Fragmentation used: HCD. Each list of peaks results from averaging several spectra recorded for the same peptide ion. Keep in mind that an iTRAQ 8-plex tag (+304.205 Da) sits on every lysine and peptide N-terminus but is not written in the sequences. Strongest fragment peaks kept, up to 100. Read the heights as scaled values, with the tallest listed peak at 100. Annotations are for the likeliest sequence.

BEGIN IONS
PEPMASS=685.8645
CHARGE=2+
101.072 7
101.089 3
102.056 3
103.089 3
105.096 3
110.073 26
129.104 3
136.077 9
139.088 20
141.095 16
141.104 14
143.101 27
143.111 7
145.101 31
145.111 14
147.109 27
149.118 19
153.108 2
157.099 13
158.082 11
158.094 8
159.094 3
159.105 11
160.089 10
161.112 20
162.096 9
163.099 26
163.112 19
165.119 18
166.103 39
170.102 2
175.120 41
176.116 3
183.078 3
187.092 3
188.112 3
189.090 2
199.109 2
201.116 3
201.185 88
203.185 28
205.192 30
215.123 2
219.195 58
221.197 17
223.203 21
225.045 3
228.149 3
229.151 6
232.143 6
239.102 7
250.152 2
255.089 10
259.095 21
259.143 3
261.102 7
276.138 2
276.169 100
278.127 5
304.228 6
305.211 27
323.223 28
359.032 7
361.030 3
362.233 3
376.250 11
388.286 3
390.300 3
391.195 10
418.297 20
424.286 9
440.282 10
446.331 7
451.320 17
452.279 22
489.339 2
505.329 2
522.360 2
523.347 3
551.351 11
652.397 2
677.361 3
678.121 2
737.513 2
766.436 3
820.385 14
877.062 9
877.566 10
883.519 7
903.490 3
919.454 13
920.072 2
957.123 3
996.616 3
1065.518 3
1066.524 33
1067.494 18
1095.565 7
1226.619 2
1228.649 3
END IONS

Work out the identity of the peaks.
175.12  y1 +R
276.17  y2 +T
391.20  y3 +D
820.39  y7
919.45  y8 +V
452.28  b1 +F
551.35  b2 +V
652.40  b3 +T
766.44  b4 +N
1095.57  b7 +VDD
158.09  y1-NH3
259.14  y2-NH3
424.29  a1
523.35  a2
677.36  parent-NH3^2
305.21  whole tag

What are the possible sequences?
FVTNVDDTR
Probability correct: 99%

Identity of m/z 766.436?
It is b4 at m/z 766.436: the first 4 residues (FVTN), charge 1+.